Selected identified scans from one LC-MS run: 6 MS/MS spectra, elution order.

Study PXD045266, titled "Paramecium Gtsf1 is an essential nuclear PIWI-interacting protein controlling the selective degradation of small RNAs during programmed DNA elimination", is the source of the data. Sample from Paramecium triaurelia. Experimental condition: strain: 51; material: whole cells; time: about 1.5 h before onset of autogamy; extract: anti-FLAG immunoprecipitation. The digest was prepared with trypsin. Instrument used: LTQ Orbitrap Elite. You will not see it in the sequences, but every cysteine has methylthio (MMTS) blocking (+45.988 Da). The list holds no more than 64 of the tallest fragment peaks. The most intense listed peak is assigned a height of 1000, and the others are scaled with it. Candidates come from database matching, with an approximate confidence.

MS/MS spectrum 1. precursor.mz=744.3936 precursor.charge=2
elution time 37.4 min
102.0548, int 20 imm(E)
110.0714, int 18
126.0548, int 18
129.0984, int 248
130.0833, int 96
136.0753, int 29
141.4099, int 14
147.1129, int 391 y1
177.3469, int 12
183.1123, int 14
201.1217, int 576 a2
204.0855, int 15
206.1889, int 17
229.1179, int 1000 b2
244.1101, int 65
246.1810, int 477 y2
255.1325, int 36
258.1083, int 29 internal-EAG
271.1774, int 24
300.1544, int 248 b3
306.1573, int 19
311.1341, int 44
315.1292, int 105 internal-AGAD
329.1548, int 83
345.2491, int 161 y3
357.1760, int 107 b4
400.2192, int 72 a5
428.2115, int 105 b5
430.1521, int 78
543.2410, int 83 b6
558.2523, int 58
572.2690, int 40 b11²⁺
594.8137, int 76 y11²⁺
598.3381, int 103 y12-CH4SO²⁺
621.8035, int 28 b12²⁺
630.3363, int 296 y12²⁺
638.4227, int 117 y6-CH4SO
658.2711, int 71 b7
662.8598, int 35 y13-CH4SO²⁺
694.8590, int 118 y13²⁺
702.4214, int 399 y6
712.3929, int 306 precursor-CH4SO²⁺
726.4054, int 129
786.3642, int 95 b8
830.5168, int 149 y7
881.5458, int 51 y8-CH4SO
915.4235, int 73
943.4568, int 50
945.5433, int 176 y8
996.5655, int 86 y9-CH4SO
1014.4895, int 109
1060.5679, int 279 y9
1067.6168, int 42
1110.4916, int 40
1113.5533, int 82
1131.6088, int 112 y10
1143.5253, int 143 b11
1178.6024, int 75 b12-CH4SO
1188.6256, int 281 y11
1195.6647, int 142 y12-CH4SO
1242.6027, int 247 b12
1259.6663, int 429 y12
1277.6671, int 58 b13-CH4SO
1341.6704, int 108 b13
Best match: VEAGADDKPM[+15.9949]IVVK
Certainty: 0.99

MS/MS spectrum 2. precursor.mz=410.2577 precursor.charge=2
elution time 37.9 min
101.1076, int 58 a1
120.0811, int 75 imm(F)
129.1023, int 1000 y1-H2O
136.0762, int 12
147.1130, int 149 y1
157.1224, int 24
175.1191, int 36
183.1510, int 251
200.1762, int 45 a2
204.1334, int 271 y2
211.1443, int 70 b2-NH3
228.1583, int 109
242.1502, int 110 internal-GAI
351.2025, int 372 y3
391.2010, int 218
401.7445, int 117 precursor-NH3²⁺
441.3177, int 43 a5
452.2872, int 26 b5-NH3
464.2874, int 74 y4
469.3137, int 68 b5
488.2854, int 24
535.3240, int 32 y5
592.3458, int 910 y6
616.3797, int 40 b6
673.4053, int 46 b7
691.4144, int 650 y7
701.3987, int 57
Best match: KVGAIFGK
Certainty: 0.99

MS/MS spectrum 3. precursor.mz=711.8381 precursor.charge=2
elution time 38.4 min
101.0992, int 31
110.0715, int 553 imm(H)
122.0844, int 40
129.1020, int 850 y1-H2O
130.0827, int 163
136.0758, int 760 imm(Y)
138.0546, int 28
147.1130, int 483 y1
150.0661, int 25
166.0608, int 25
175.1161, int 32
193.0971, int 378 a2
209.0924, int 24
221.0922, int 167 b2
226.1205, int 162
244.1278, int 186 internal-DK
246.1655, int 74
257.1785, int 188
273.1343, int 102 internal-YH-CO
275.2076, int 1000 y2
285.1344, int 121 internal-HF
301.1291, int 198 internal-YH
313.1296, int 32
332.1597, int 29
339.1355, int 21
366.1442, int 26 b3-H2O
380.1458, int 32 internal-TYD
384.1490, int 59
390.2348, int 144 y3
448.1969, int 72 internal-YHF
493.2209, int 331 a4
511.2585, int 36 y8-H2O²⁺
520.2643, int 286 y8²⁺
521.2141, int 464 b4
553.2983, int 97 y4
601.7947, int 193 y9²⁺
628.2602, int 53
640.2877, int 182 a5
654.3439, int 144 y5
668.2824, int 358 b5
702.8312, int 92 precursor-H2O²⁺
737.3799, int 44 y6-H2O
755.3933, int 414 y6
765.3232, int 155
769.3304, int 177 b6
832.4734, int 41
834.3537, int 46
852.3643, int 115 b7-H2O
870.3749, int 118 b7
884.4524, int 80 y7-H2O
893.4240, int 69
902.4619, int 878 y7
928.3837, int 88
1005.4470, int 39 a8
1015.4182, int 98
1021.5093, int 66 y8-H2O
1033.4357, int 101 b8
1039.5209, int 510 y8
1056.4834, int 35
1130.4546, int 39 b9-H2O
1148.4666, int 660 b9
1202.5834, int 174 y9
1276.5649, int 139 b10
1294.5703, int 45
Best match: GYYHFTTYDKK
Certainty: 0.99

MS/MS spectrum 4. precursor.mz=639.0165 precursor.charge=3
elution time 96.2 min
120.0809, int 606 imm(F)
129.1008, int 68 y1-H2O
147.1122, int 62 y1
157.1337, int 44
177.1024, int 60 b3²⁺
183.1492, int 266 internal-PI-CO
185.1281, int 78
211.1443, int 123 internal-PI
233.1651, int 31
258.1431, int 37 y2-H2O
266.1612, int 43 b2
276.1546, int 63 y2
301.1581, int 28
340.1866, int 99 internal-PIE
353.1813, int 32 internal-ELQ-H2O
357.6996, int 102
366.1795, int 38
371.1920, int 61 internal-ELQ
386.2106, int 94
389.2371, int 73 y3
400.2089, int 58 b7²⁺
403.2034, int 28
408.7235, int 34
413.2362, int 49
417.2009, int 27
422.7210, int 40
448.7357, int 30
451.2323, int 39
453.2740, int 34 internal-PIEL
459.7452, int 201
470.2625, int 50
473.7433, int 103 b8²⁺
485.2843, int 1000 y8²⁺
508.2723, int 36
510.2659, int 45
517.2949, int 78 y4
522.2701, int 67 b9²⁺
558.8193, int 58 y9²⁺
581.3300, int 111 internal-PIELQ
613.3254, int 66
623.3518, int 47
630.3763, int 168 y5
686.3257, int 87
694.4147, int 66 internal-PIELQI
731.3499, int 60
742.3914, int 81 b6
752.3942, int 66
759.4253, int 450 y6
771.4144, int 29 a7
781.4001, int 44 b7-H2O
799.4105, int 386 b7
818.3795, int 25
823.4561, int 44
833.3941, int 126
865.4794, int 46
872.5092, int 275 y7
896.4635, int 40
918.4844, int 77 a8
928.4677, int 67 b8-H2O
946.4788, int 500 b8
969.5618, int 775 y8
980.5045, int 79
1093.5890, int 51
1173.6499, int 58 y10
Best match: KHSEFIGFPIELQIEK
Certainty: 0.99

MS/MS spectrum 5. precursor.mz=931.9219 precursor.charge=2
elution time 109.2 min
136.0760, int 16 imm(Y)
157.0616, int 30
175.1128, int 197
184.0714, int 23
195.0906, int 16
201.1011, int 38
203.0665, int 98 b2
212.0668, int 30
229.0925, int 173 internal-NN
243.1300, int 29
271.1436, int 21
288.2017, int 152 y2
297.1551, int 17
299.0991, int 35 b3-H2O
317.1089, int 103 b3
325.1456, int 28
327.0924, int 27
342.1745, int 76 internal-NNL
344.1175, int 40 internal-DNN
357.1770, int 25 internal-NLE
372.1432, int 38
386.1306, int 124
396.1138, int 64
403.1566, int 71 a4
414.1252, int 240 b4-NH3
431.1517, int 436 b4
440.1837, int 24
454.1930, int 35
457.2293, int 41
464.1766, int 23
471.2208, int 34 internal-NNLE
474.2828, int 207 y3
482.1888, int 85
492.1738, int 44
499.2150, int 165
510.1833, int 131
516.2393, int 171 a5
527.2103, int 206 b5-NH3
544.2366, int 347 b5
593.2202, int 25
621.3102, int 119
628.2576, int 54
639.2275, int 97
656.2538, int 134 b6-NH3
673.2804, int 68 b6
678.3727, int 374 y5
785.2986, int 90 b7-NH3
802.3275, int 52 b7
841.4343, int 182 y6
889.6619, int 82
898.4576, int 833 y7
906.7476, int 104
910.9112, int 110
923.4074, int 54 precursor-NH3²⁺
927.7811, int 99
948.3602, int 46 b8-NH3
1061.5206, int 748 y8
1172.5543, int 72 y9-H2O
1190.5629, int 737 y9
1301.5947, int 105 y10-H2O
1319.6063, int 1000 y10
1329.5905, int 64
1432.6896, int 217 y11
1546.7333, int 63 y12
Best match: SDNNLEEYGYGFWLR
Certainty: 0.99

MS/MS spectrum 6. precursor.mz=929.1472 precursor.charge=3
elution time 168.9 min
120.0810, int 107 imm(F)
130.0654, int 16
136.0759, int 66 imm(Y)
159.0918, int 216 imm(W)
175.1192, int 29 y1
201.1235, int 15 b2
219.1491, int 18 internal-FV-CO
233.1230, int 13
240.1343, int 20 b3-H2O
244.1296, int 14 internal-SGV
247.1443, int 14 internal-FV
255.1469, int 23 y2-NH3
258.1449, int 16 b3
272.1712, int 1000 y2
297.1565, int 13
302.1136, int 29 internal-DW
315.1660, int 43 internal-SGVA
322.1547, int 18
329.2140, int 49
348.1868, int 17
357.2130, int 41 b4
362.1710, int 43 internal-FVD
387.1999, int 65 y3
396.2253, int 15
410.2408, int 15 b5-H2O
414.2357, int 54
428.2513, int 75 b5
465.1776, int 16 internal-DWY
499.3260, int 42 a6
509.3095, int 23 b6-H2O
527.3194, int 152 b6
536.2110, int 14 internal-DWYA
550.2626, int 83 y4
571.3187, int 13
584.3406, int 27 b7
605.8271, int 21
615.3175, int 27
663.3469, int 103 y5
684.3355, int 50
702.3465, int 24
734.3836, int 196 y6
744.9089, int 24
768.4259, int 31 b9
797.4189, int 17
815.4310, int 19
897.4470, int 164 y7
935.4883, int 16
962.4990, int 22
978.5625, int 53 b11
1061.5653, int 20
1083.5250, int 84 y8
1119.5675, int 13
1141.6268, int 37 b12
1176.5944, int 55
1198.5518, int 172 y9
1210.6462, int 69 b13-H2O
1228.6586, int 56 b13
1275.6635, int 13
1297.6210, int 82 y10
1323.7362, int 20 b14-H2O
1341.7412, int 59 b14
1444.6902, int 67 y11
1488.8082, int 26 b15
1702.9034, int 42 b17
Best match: LSGVAVGPSPLYSLFVDWYAIYDPR
Certainty: 0.99